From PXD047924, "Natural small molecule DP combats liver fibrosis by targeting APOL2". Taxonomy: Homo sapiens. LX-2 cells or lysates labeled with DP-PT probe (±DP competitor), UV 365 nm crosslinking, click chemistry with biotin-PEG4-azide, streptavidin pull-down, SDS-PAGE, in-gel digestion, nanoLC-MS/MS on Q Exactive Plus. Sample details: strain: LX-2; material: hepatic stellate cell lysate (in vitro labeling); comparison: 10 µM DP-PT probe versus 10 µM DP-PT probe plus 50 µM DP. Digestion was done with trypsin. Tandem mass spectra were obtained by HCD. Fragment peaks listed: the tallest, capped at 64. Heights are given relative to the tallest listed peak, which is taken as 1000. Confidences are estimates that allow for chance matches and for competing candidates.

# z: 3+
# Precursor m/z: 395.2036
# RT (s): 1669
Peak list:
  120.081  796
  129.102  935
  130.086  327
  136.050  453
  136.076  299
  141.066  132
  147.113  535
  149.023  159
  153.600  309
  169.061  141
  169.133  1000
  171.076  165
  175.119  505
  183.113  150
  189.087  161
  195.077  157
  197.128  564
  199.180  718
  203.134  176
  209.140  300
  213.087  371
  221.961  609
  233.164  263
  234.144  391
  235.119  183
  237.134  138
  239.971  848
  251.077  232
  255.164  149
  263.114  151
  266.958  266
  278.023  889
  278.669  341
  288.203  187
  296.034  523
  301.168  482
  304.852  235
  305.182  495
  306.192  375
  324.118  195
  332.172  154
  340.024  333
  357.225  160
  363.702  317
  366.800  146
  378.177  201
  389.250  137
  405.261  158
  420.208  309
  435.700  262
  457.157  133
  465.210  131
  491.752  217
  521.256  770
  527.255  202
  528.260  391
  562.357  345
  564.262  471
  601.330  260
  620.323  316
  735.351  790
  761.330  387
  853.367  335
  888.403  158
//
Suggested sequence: VPVH[Oxidation]DVTDASK
Assignment confidence: fairly confident, 90%
Modifications: oxidation on H4 | Formula: C50H82N14O19 | Monoisotopic mass: 1182.5881 Da | Bond coverage: 9 of 10 | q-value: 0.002 | From protein: Filamin-A (FLNA, P21333) | Order not shown by the fragments: V1-P2
Assignments: y(1)-H2O (129.102), y(1)-NH3 (130.086), y(1) (147.113), a(2) (169.133), b(2) (197.128), y(2) (234.144), y(3) (305.182), y(4) (420.208), y(8)-H2O++ (435.700), int PVH[Oxidation]D (465.210), y(5) (521.256), y(6) (620.323), y(7) (735.351), y(8) (888.403)